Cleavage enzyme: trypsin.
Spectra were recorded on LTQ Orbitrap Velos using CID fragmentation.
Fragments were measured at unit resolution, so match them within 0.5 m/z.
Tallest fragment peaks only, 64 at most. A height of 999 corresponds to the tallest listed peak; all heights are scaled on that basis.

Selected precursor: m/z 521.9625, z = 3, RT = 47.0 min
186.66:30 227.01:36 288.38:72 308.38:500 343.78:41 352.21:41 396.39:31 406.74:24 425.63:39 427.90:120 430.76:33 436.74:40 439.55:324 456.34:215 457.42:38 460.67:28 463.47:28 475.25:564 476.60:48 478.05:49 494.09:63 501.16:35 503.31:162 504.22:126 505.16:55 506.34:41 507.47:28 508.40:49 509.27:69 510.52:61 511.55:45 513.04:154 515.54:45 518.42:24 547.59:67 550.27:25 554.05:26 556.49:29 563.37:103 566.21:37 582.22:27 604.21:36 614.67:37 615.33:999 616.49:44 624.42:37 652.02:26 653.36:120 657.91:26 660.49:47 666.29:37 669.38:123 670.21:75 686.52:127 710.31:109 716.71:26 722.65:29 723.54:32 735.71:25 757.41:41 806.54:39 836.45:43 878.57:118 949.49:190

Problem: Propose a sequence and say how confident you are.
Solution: ILLVE[Methyl]AGPAAPDDLR (strong, 85%)

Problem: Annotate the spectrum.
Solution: 308.38 -> y5++, 427.90 -> y8++, 439.55 -> b9++ or b4, 456.34 -> y9++, 475.25 -> b10++, 518.42 -> y4, 563.37 -> y11++, 615.33 -> y5, 616.49 -> y5 iso1, 653.36 -> b6, 669.38 -> y13++ or y6-NH3, 686.52 -> y6 or b14-H2O++, 710.31 -> b7, 757.41 -> y7, 878.57 -> b9, 949.49 -> b10

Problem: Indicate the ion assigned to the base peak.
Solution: For m/z 615.33, the assignment is y5: the last 5 residues (PDDLR), charge 1+.

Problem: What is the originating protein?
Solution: Glucose-methanol-choline oxidoreductase N-terminal domain-containing protein (BN1708_015652, A0A0G4M6Y8), residues 51 to 65; number of other genes with the same peptide: 3.

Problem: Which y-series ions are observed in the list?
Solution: y4, y5, y7, y8, y9 and y11.

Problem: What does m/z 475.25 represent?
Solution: Assignment for m/z 475.25: b10++, i.e. the first 10 residues (ILLVEAGPAA), charge 2+.